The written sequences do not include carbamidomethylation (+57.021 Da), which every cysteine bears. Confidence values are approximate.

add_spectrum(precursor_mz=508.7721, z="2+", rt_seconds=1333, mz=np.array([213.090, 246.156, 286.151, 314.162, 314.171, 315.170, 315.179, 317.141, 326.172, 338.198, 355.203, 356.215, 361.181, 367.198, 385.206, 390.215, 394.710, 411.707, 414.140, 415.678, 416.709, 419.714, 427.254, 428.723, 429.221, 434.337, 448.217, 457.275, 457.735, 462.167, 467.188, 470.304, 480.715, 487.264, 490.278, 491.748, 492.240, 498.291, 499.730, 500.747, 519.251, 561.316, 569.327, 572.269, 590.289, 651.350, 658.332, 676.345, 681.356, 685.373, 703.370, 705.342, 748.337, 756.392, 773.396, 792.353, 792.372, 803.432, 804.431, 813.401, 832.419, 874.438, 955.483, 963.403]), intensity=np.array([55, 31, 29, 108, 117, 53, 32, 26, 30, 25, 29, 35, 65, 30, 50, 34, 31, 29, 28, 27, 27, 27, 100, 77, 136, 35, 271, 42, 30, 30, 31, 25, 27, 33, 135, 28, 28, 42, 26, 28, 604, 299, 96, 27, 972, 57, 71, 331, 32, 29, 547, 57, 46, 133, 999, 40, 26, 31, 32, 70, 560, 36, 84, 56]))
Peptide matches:
1. ALELAASGER (secure)
Mods: none; Formula: C42H73N13O16; Theoretical neutral mass: 1015.5298 Da; Precursor mass error: -0.2 ppm; Explained intensity: 48%; Bond coverage: 6 of 9; Protein: Hydrolase, nudix family (CCNA_02407, A0A0H3CAK3); Position in protein: 184-193; Measured neutral mass: 1015.530 Da; Residues the ladder does not order: A1-L2, G8-R10
Identified fragments: y(2)-H2O = 286.151, b(3) = 314.171, int LEL = 356.215, y(3) = 361.181, int ELAA = 385.206, y(8)++ = 416.709, b(4) = 427.254, y(4) = 448.217, b(5) = 498.291, y(5) = 519.251, b(6) = 569.327, y(6) = 590.289, y(7) = 703.370, y(8) = 832.419
Probable co-eluting peptide: GSTPDAMLAR (2+), giving y(2) = 246.156, y(4) = 490.278, y(5) = 561.316, y(6) = 676.345, y(7) = 773.396, y(8) = 874.438

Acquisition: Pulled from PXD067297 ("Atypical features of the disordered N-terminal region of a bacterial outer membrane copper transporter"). Origin (species): Caulobacter vibrioides NA1000. Recorded for this sample: strain: NA1000; medium: PYE. Protease: trypsin. MS/MS acquired on timsTOF Pro.